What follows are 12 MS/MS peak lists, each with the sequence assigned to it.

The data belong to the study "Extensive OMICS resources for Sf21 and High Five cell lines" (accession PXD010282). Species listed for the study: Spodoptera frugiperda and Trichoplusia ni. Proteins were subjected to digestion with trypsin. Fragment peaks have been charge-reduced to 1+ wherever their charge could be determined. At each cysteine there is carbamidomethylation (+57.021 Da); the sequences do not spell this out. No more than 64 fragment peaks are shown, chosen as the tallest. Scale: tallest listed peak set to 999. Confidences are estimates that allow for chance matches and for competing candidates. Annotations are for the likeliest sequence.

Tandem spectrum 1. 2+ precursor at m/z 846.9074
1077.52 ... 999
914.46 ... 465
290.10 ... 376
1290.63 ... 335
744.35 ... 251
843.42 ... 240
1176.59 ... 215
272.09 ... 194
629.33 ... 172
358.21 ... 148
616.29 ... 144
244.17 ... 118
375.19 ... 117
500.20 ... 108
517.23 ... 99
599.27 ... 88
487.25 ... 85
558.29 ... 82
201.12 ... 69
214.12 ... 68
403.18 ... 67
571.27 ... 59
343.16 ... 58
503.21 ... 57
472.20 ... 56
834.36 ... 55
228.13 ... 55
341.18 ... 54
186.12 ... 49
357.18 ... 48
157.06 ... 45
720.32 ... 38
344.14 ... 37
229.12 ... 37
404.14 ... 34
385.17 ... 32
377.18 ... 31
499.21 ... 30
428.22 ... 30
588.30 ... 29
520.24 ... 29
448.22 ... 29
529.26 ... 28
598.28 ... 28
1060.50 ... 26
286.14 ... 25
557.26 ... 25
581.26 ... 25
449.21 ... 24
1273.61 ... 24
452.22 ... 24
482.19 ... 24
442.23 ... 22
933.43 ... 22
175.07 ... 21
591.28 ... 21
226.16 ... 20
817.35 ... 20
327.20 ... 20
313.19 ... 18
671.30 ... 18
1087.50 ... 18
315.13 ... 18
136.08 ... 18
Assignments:
244.17,y2 +PK
358.21,y3 +N
487.25,y4 +E
558.29,y5 +A
629.33,y6 +A
744.35,y7 +D
843.42,y8 +V
914.46,y9 +A
1077.52,y10 +Y
1176.59,y11 +V
1290.63,y12 +N
175.07,b2 +SS
290.10,b3 +D
403.18,b4 +I
517.23,b5 +N
616.29,b6 +V
226.16,y2-H2O
341.18,y3-NH3
1060.50,y10-NH3
1273.61,y12-NH3
157.06,b2-H2O
272.09,b3-H2O
385.17,b4-H2O
499.21,b5-H2O
500.20,b5-NH3
598.28,b6-H2O
599.27,b6-NH3
375.19,a4
588.30,a6
186.12,internal-NV-CO
201.12,internal-DI-CO
214.12,internal-NV
228.13,internal-IN
229.12,internal-DI
286.14,internal-AVD
315.13,internal-AEN
327.20,internal-INV
343.16,internal-DIN
357.18,internal-AVDA
377.18,internal-NVY
442.23,internal-DINV
448.22,internal-NVYA
449.21,internal-YAVD
136.08,immonium Y
Suggested sequence: SSDINVYAVDAAENPK
Conf.: secure
Modifications: none | Formula: C72H113N19O28 | Theoretical neutral mass: 1691.8002 Da | Share of listed intensity explained: 89% | Protein: Protein disulfide-isomerase A5 (LOC113493919, A0A7E5VHF2) | Protein's organism: Trichoplusia ni

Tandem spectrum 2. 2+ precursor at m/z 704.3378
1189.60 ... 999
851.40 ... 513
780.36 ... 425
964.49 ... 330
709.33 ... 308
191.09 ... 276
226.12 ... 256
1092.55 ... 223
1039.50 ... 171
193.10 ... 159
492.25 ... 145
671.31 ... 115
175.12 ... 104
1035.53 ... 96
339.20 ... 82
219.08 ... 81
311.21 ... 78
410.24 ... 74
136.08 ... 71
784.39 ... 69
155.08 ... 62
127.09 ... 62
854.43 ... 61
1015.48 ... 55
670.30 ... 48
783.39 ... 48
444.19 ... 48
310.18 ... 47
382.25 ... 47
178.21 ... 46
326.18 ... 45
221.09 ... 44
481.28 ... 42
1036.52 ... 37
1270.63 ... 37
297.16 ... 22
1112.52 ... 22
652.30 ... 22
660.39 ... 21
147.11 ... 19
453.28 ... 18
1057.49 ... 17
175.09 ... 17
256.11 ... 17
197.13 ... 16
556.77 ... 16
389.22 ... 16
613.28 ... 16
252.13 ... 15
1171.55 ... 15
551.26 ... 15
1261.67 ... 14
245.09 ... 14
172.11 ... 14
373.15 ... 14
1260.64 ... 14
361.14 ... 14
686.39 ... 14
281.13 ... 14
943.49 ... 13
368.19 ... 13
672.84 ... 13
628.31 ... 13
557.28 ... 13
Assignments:
175.12,y1 +R
551.26,y4 +FND
652.30,y5 +T
709.33,y6 +G
780.36,y7 +A
851.40,y8 +A
964.49,y9 +L
1035.53,y10 +A
1092.55,y11 +G
1189.60,y12 +P
1260.64,y13 +A
219.08,b2 +M[Oxidation]A
373.15,b4 +PG
444.19,b5 +A
557.28,b6 +L
628.31,b7 +A
155.08,b2-CH4SO
252.13,b3-CH4SO
191.09,a2
226.12,internal-APG
297.16,internal-APGA
339.20,internal-PGAL
410.24,internal-PGALA
481.28,internal-PGALAA
Suggested sequence: M[Oxidation]APGALAAGTFNDR
Conf.: secure
Modifications: oxidation on M1 | Formula: C59H94N18O20S | Theoretical neutral mass: 1406.6612 Da | Share of listed intensity explained: 70% | Protein: Sterol carrier protein 2 (LOC113497353, A0A7E5VWG5) | Protein's organism: Trichoplusia ni

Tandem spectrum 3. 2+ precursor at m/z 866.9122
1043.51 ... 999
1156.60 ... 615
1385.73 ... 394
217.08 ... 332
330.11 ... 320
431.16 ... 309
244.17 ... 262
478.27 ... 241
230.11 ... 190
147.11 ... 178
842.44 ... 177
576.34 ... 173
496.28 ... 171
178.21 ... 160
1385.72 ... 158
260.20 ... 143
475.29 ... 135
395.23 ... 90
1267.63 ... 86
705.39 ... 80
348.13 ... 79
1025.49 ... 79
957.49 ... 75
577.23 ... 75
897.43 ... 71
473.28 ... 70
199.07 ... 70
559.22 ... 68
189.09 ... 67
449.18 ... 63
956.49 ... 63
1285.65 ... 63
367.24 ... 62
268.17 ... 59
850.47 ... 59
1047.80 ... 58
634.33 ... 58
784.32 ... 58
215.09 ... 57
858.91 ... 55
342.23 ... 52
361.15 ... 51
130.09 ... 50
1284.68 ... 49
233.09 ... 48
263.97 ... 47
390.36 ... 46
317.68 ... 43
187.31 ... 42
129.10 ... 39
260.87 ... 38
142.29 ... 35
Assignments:
147.11,y1 +K
260.20,y2 +L
475.29,y4 +SQ
576.34,y5 +T
705.39,y6 +E
842.44,y7 +H
956.49,y8 +N
1043.51,y9 +S
1156.60,y10 +I
1284.68,y11 +Q
1385.72,y12 +T
217.08,b2 +DT
348.13,b3 +M
449.18,b4 +T
577.23,b5 +Q
129.10,y1-H2O
130.09,y1-NH3
1025.49,y9-H2O
1267.63,y11-NH3
634.33,y11-NH3^2
199.07,b2-H2O
330.11,b3-H2O
431.16,b4-H2O
559.22,b5-H2O
189.09,a2
230.11,internal-TQ
957.49,y8 isotope
Suggested sequence: DTMTQISNHETSQLK
Conf.: secure
Modifications: none | Formula: C70H117N21O28S | Theoretical neutral mass: 1731.8098 Da | Share of listed intensity explained: 67% | Protein: Probable E3 ubiquitin-protein ligase HERC4 isoform X1 (LOC113500446, A0A7E5W999) | Protein's organism: Trichoplusia ni

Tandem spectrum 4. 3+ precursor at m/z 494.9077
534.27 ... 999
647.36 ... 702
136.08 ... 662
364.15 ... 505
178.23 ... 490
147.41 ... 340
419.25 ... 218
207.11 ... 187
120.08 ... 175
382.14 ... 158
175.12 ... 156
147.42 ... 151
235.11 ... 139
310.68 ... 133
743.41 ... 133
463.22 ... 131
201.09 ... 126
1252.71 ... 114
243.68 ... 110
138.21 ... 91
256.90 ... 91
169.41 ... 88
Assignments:
175.12,y1 +R
419.25,y3 +ML
534.27,y4 +D
647.36,y5 +L
235.11,b2 +YA
364.15,b3 +E
463.22,b4 +V
207.11,a2
201.09,internal-AE
136.08,immonium Y
Suggested sequence: YAEVMNQLDMLR
Conf.: secure
Modifications: none | Formula: C63H103N17O20S2 | Theoretical neutral mass: 1481.7007 Da | Share of listed intensity explained: 65%

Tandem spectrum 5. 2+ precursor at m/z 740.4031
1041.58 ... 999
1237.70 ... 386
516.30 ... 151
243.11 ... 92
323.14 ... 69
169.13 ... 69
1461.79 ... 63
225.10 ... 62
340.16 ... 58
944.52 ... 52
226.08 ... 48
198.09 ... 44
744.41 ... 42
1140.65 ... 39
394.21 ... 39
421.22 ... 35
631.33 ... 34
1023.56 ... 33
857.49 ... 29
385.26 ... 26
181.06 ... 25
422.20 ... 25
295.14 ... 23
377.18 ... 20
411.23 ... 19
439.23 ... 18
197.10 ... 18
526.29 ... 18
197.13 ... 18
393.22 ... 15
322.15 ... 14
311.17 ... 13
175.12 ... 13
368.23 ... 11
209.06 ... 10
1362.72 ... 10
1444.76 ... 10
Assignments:
175.12,y1 +R
385.26,y3 +PI
516.30,y4 +M
631.33,y5 +D
744.41,y6 +L
857.49,y7 +L
944.52,y8 +S
1041.58,y9 +P
1140.65,y10 +V
1237.70,y11 +P
243.11,b2 +QN
340.16,b3 +P
439.23,b4 +V
368.23,y3-NH3
1023.56,y9-H2O
225.10,b2-H2O
226.08,b2-NH3
322.15,b3-H2O
323.14,b3-NH3
421.22,b4-H2O
422.20,b4-NH3
411.23,a4
169.13,internal-PV-CO
197.13,internal-PV
311.17,internal-NPV
526.29,internal-PSLLD
Suggested sequence: QNPVPSLLDMPIR
Conf.: secure
Modifications: none | Formula: C65H110N18O19S | Theoretical neutral mass: 1478.7915 Da | Share of listed intensity explained: 90%

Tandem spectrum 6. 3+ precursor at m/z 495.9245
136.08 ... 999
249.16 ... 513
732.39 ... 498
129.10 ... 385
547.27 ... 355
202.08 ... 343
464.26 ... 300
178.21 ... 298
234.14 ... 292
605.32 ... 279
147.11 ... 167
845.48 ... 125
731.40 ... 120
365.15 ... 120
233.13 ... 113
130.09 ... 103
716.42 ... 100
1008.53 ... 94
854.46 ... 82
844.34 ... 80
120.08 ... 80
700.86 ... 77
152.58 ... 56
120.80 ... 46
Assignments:
147.11,y1 +K
234.14,y2 +S
547.27,y5 +PTD
732.39,y7 +GK
845.48,y8 +L
1008.53,y9 +Y
605.32,y11^2 +SN
129.10,y1-H2O
130.09,y1-NH3
249.16,a2
202.08,internal-SN
365.15,internal-SNY
136.08,immonium Y
Suggested sequence: YISNYLGKPTDSK
Conf.: secure
Modifications: none | Formula: C67H104N16O22 | Theoretical neutral mass: 1484.7511 Da | Share of listed intensity explained: 76% | Protein: hydroxymethylglutaryl-CoA lyase (LOC113506264, A0A7E5WWM1) | Protein's organism: Trichoplusia ni

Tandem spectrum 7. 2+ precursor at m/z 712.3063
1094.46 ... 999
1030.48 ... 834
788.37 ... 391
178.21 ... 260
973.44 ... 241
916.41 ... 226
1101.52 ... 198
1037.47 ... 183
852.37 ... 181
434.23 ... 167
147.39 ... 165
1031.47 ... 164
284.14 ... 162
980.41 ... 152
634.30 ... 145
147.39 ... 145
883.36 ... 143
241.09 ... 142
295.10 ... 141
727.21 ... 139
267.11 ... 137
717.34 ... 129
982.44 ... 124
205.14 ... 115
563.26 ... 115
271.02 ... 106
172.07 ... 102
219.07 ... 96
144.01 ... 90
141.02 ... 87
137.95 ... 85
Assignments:
434.23,y3 +MQR
563.26,y4 +E
634.30,y5 +A
852.37,y7 +AM[Oxidation]
980.41,y9 +GA
1037.47,y10 +G
1094.46,y11 +G
172.07,b3 +GGG
788.37,y7-CH4SO
1030.48,y11-CH4SO
1101.52,y12-CH4SO
241.09,b4-H2O
Suggested sequence: GGGSAGGGAAM[Oxidation]AEMQR
Conf.: secure
Modifications: oxidation on M11 | Formula: C53H90N20O22S2 | Theoretical neutral mass: 1422.5980 Da | Share of listed intensity explained: 57%

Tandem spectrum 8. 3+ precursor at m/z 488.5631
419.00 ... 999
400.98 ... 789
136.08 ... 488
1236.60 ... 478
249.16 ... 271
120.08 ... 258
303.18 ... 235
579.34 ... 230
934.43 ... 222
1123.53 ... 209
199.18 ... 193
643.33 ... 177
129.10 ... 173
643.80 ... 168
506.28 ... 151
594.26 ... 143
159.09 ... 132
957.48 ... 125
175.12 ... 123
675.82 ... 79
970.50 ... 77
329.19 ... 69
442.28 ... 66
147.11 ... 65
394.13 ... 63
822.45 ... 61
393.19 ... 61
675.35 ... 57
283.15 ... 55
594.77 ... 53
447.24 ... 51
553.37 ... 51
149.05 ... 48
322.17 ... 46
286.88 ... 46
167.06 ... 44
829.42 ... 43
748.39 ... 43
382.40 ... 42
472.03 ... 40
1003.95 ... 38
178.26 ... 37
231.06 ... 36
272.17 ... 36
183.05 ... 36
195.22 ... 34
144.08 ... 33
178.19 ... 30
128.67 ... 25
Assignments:
175.12,y1 +R
393.19,y3 +AM[Oxidation]
506.28,y4 +I
643.33,y5 +H
322.17,y5^2
829.42,y6 +W
957.48,y8 +AG
594.26,y10^2 +DD
329.19,y3-CH4SO
442.28,y4-CH4SO
579.34,y5-CH4SO
1123.53,y10-CH4SO
249.16,a2
394.13,internal-YDD
136.08,immonium Y
159.09,immonium W
Suggested sequence: IYDDAGWHIAM[Oxidation]R
Conf.: secure
Modifications: oxidation on M11 | Formula: C65H94N18O19S | Theoretical neutral mass: 1462.6663 Da | Share of listed intensity explained: 34% | Protein: oligopeptidase A (LOC113498031, A0A7E5VZF6) | Protein's organism: Trichoplusia ni

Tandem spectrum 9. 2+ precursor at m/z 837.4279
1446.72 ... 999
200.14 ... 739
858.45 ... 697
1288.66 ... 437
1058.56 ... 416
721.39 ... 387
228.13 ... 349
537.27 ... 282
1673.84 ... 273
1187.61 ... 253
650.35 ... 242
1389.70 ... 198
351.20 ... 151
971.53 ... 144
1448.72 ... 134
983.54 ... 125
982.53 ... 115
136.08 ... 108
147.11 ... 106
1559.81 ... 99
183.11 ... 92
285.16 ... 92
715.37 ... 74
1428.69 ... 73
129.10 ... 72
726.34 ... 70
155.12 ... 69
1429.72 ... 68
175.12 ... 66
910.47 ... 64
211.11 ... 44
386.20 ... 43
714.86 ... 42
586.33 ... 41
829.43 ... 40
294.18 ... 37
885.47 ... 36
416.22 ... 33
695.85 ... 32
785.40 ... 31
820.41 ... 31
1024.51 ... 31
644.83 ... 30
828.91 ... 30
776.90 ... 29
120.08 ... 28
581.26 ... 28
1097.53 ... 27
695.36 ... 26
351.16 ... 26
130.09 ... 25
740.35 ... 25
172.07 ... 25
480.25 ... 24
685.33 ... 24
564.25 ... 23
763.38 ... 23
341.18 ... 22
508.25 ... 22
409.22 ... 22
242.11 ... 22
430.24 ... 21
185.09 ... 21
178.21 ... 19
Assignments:
147.11,y1 +K
294.18,y2 +F
351.20,y3 +G
480.25,y4 +E
537.27,y5 +G
650.35,y6 +L
721.39,y7 +A
858.45,y8 +H
971.53,y9 +I
1058.56,y10 +S
1187.61,y11 +E
1288.66,y12 +T
644.83,y12^2
1389.70,y13 +T
695.36,y13^2
1446.72,y14 +G
1559.81,y15 +L
228.13,b2 +NL
285.16,b3 +G
386.20,b4 +T
1024.51,b10
129.10,y1-H2O
130.09,y1-NH3
714.86,y14-H2O^2
211.11,b2-NH3
200.14,a2
828.91,prec-NH3^2
1673.84,prec
409.22,internal-SIHA
120.08,immonium F
Suggested sequence: NLGTTESIHALGEGFK
Conf.: secure
Modifications: none | Formula: C73H116N20O25 | Theoretical neutral mass: 1672.8420 Da | Share of listed intensity explained: 79% | Protein: Deoxyhypusine hydroxylase (LOC113492078, A0A7E5VA62) | Protein's organism: Trichoplusia ni

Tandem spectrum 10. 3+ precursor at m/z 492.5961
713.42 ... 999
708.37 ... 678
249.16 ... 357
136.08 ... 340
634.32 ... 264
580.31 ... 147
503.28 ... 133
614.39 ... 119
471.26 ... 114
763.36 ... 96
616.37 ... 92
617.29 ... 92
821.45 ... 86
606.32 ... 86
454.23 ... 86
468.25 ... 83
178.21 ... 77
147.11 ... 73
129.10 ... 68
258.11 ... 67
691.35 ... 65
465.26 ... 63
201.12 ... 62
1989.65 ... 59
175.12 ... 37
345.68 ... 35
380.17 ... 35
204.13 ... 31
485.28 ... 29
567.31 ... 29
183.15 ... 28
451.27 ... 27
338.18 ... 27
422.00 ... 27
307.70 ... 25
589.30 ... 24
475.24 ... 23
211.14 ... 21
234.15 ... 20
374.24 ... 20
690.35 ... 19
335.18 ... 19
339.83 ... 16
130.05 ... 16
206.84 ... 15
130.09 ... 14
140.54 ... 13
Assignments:
147.11,y1 +K
374.24,y3 +QV
503.28,y4 +E
616.37,y5 +I
713.42,y6 +P
471.26,b4
634.32,b5 +Y
763.36,b6 +E
129.10,y1-H2O
130.09,y1-NH3
485.28,y4-H2O
454.23,b4-NH3
617.29,b5-NH3
606.32,a5
183.15,internal-PI-CO
211.14,internal-PI
258.11,internal-EQ
468.25,internal-PIEQ
567.31,internal-PIEQV
136.08,immonium Y
Suggested sequence: KLDNYEPIEQVK
Conf.: secure
Modifications: none | Formula: C66H106N16O22 | Theoretical neutral mass: 1474.7668 Da | Share of listed intensity explained: 56% | Protein: Fibroblast growth factor receptor substrate 2 (LOC113505770, A0A7E5WU70) | Protein's organism: Trichoplusia ni

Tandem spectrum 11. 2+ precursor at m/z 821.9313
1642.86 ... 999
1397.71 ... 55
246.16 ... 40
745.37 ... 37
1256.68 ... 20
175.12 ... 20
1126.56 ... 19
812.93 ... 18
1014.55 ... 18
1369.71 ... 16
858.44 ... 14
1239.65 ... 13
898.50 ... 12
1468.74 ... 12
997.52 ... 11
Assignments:
175.12,y1 +R
246.16,y2 +A
745.37,y6
858.44,y7 +L
1014.55,y8 +R
1256.68,y10 +LE
898.50,b8
1397.71,b12
1468.74,b13 +A
997.52,y8-NH3
1126.56,y9-NH3
1239.65,y10-NH3
1369.71,a12
812.93,prec-H2O^2
1642.86,prec
Suggested sequence: VSAELERLPSWEAR
Conf.: probable
Modifications: none | Formula: C72H115N21O23 | Theoretical neutral mass: 1641.8475 Da | Share of listed intensity explained: 100%

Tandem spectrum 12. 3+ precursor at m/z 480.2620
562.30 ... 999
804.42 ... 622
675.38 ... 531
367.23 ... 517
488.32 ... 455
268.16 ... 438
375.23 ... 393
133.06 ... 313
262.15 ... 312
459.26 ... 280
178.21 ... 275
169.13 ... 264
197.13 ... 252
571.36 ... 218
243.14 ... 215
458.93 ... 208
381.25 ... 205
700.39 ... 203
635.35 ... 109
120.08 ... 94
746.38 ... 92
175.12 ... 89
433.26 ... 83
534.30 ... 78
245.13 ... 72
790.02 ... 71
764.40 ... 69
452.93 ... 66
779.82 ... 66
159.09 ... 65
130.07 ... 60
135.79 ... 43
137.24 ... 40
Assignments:
175.12,y1 +R
262.15,y2 +S
375.23,y3 +L
488.32,y4 +L
635.35,y5 +M[Oxidation]
764.40,y6 +E
433.26,b3 +RLY
562.30,b4 +E
675.38,b5 +L
804.42,b6 +E
245.13,y2-NH3
571.36,y5-CH4SO
746.38,y6-H2O
534.30,a4
458.93,prec-CH4SO^3
243.14,internal-EL
459.26,prec-CH4SO^3 isotope
Suggested sequence: RLYELEM[Oxidation]LLSR
Conf.: secure
Modifications: oxidation on M7 | Formula: C63H107N17O19S | Theoretical neutral mass: 1437.7650 Da | Share of listed intensity explained: 62% | Protein: 3-hydroxyisobutyryl-CoA hydrolase, mitochondrial (LOC113501448, A0A7E5WCM0) | Protein's organism: Trichoplusia ni